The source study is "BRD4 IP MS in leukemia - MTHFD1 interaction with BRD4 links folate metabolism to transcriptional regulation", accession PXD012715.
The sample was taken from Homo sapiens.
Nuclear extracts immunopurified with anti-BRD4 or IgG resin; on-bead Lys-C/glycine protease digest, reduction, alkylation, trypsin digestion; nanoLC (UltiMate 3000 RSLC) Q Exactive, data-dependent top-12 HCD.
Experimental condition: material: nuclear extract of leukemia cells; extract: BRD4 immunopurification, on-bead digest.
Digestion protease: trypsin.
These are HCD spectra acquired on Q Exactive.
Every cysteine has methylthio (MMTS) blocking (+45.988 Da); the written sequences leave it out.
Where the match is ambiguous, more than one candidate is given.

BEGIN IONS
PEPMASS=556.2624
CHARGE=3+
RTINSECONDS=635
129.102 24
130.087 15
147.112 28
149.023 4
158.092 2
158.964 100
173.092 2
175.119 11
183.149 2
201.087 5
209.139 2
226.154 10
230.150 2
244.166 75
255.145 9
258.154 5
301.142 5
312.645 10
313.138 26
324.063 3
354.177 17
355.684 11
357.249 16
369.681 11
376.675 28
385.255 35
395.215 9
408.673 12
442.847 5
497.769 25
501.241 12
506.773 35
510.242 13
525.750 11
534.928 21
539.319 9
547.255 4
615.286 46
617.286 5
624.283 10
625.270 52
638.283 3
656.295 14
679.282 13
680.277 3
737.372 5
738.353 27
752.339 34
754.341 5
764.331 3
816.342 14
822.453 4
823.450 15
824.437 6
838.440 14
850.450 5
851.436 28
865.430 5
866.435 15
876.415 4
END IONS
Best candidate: RTHN[+0.9840]DIIHNENM[+15.9949]R [secure]
Modifications: deamidation on N4 and oxidation on M12
Elemental formula: C66H107N25O24S
Calculated mass: 1665.7642 Da
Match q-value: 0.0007
Species: Homo sapiens
Neutral mass: 1665.765 Da
Order not fixed by the main ion series: R1-T2, N9-M12
Peak annotations:
b5: 625.27
y5-CH4SO: 615.29
y6-CH4SO: 752.34
b7: 851.44
y6-CH4SO²⁺: 376.68
b6: 738.35
b5²⁺: 313.14
prec-CH4SO³⁺: 534.93
y6: 816.34
b4: 510.24
y5: 679.28
y6²⁺: 408.67
y4-CH4SO: 501.24
y1: 175.12
b6²⁺: 369.68
b3: 395.22
y7-CH4SO: 865.43
b2: 258.15
y1-NH3: 158.09